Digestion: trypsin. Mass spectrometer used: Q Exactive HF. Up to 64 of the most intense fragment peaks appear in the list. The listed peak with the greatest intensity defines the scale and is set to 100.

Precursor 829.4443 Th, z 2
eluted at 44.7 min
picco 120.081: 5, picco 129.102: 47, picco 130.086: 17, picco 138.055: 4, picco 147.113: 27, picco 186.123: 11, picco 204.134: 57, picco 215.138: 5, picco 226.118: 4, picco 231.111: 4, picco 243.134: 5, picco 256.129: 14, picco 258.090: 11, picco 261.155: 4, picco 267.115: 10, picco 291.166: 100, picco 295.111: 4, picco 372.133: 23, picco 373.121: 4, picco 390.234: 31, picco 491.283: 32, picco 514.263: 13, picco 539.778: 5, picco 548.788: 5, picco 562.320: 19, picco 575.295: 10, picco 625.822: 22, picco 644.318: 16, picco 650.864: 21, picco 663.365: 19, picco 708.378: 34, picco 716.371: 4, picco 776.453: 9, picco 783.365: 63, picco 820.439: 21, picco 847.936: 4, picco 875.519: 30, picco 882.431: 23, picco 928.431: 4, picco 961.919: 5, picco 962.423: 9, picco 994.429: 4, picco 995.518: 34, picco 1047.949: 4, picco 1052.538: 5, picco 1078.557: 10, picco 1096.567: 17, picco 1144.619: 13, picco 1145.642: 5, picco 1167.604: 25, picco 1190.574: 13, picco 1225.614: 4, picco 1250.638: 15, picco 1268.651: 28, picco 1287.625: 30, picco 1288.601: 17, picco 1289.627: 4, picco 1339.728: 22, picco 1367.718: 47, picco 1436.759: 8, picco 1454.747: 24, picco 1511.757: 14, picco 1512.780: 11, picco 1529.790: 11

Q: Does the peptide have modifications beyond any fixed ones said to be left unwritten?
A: Yes, this peptide has deamidation on Q2.

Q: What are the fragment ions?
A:
147.113	y1 +K
204.134	y2 +G
291.166	y3 +S
390.234	y4 +V
491.283	y5 +T
562.320	y6 +A
663.365	y7 +T
776.453	y8 +L
875.519	y9 +V
1144.619	y12 +GPD
650.864	y13 2+ +R
708.378	y14 2+ +D
243.134	b2 +LQ(+0.98)
514.263	b4 +DR
783.365	b7 +GPD
882.431	b8 +V
995.518	b9 +L
1096.567	b10 +T
548.788	b10 2+
1167.604	b11 +A
1268.651	b12 +T
1367.718	b13 +V
1454.747	b14 +S
1511.757	b15 +G
129.102	y1-H2O
130.086	y1-NH3
186.123	y2-H2O
1078.557	b10-H2O
539.778	b10-H2O 2+
575.295	b11-H2O 2+
1250.638	b12-H2O
625.822	b12-H2O 2+
215.138	a2
1339.728	a13
820.439	p-H2O 2+

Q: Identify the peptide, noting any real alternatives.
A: LQ(+0.98)DRGPDVLTATVSGK, confident

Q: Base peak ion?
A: m/z 291.166 corresponds to y3, i.e. the last 3 residues (SGK), charge 1+.

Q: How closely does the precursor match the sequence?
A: The m/z calculates to 829.4414, so the error is +3.5 ppm.